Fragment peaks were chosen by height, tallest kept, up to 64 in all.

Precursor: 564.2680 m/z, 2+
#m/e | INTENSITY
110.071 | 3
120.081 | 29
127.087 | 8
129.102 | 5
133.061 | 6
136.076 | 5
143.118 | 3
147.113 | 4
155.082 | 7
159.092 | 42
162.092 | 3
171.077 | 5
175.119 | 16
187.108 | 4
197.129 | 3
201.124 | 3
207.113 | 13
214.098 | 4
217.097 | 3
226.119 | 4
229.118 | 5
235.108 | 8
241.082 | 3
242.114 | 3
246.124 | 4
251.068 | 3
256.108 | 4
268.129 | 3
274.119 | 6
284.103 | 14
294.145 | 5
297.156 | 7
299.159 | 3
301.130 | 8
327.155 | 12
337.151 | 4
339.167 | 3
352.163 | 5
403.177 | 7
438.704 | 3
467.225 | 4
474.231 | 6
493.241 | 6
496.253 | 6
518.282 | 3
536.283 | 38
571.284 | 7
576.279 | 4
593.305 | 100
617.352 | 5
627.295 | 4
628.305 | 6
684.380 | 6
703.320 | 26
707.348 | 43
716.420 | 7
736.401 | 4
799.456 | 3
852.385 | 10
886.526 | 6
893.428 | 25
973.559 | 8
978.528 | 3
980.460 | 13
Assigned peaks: y5+ 593.305 | y6+ 707.348 | immonium W 159.092 | immonium F 120.081 | y7+ 893.428 | y1+ 175.119 | a2+ 207.113 | y8+ 980.460 | b2+ 235.108 | int. WN 301.130 | b3-H2O+ 403.177 | y5++ 297.156 | int. SW 274.119 | y4+ 496.253 | immonium Y 136.076 | y5-NH3+ 576.279 | int. SW-H2O 256.108 | int. SW-CO 246.124 | y7-NH3++ 438.704 | b2-H2O+ 217.097
Candidates: {"FSWNPSYAR": "almost certain"}
Mods: none
Elemental formula: C53H70N14O14
Monoisotopic mass: 1126.5196 Da
Mass error: +1.6 ppm
Bond coverage: 6 of 8
From protein: Lactadherin (MFGE8, Q08431)
Species: Homo sapiens
Precursor neutral mass: 1126.521 Da
Order taken from the database: S6-A8

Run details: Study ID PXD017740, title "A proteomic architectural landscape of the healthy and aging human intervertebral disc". The material is from Homo sapiens. Conditions of this sample: material: intervertebral disc; extract: 4M guanidine hydrochloride extract, tryptic peptides; fraction: high pH reversed-phase fraction 2. Digestion: trypsin. Instrument and fragmentation method: Orbitrap Fusion Lumos, HCD.